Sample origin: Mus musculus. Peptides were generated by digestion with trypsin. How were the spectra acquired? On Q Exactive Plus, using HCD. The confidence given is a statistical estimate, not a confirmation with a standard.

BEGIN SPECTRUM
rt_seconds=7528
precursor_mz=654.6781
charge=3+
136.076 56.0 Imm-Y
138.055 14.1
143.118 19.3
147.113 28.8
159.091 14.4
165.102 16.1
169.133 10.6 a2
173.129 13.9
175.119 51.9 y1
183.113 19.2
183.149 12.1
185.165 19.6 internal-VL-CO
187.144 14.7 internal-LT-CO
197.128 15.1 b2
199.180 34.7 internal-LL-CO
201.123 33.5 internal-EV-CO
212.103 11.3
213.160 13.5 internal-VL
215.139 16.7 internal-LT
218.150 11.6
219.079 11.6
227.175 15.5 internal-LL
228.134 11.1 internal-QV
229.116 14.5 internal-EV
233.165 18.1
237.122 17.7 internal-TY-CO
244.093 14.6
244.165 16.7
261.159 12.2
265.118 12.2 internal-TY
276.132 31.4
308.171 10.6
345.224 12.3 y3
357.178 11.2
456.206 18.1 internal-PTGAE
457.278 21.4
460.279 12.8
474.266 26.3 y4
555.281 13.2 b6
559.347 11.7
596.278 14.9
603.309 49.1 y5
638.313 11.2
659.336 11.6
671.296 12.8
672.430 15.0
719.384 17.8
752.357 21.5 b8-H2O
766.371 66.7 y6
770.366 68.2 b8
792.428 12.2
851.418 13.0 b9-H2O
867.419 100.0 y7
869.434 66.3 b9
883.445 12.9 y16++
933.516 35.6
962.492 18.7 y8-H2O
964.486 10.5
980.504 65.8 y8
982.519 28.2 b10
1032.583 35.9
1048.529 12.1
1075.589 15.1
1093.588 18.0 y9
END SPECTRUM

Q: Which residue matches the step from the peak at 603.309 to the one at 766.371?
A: The match is tyrosine (Y): gap 163.062, residue mass 163.063.

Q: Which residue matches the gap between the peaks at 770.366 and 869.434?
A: Measured gap 99.068 versus residue mass 99.068: a match to valine (V).

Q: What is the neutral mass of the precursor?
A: 1961.012 Da, which is the difference m/z − 1.00728 multiplied by 3.

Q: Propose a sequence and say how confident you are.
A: VPTGAESQVLLTYEEVAR
Match confidence: 99%
Alternatives: -

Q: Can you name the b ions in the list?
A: b2, b6, b8, b9 and b10.

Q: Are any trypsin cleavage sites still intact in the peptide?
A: Zero missed sites.

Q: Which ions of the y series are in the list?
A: y1, y3, y4, y5, y6, y7, y8, y9 and y16.

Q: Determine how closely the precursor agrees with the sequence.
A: The calculated m/z is 654.6775, so the error is +1.0 ppm.